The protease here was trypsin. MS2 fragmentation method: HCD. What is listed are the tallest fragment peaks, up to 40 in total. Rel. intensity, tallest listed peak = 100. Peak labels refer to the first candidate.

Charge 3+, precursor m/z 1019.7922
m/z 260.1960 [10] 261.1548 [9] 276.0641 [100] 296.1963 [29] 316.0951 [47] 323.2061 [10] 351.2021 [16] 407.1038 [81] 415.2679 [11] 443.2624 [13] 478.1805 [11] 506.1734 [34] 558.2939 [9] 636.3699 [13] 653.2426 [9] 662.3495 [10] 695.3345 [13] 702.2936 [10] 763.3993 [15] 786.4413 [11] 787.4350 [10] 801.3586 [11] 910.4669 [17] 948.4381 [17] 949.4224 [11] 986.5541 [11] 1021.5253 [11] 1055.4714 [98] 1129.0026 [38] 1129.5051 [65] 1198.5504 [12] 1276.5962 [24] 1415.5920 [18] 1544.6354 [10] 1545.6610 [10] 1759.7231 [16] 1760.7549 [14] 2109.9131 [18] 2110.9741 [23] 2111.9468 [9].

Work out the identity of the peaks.
y2 +LK = 260.1960; y5 +C[Carbamidomethyl]EL = 662.3495; y6 +T = 763.3993; y7 +F = 910.4669; y9 +C[Carbamidomethyl]Q = 1198.5504; y11 +GC[Carbamidomethyl] = 1415.5920; y12 +E = 1544.6354; y14 +SQ = 1759.7231; y18 = 2109.9131; y18++ = 1055.4714; y19++ +F = 1129.0026; y22++ +PVV = 1276.5962; b2 +DC[Carbamidomethyl] = 276.0641; b3 +M = 407.1038; b4 +V = 506.1734; b6 +PV = 702.2936; b7 +V = 801.3586; b8 +F = 948.4381; a4 = 478.1805; VPV internal = 296.1963; PGPV internal = 351.2021; PVVF internal = 443.2624; y19++ M+1 = 1129.5051

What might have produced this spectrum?
DC[Carbamidomethyl]MVPVVFPGPVSQEGC[Carbamidomethyl]C[Carbamidomethyl]QFTC[Carbamidomethyl]ELLK (high)

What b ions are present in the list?
b2, b3, b4, b6, b7 and b8.

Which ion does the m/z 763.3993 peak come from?
m/z 763.3993 represents y6, namely the last 6 residues (TCELLK), charge 1+.

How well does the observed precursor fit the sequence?
Against the calculated m/z of 1019.7931, the error is -0.9 ppm.

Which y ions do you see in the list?
y2, y5, y6, y7, y9, y11, y12, y14, y18, y19 and y22.